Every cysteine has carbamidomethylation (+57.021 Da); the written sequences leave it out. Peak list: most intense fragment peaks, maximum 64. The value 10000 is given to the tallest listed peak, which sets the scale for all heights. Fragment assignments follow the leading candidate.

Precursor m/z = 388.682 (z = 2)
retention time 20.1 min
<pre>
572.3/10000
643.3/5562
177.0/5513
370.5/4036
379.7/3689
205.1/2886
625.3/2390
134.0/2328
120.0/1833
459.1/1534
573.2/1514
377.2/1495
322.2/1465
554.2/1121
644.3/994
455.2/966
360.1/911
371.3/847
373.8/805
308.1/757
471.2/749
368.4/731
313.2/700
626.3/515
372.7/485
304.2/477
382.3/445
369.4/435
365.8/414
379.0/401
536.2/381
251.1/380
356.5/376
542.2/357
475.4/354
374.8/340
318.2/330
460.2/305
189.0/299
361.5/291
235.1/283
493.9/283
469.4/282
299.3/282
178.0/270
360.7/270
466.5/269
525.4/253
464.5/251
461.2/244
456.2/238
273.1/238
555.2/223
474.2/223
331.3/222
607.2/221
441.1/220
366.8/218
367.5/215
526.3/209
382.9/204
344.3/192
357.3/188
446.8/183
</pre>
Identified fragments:
| m/z | ion |
|---|---|
| 134.0 | y1 |
| 235.1 | y2 |
| 322.2 | y3 |
| 459.1 | y4 |
| 572.3 | y5 |
| 360.1 | y6 2+ |
| 205.1 | b2 |
| 318.2 | b3 |
| 455.2 | b4 |
| 542.2 | b5 |
| 643.3 | b6 |
| 441.1 | y4-H2O |
| 554.2 | y5-H2O |
| 625.3 | b6-H2O |
| 177.0 | a2 |
| 379.7 | precursor-H2O 2+ |
| 120.0 | immonium F |
| 456.2 | b4 iso1 |
| 460.2 | y4 iso1 |
| 555.2 | y5-H2O iso1 |
| 573.2 | y5 iso1 |
| 626.3 | b6-H2O iso1 |
| 644.3 | b6 iso1 |
Call: GFIHSTD
Estimated probability: 0.99
Formula: C34H49N9O12; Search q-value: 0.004; Observed mass: 775.349 Da; Cleavage: one end was not made by the enzyme; Residues the ladder does not order: none

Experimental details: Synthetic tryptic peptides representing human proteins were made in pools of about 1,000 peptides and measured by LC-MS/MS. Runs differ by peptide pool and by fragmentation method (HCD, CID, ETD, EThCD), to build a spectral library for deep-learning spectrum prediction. The sample: run type: standard; material: synthetic tryptic peptide pool. The instrument in this experiment was Orbitrap Fusion ETD; ions were fragmented by CID. Fragment tolerance: 0.5 m/z. Origin: chemical peptide synthesis.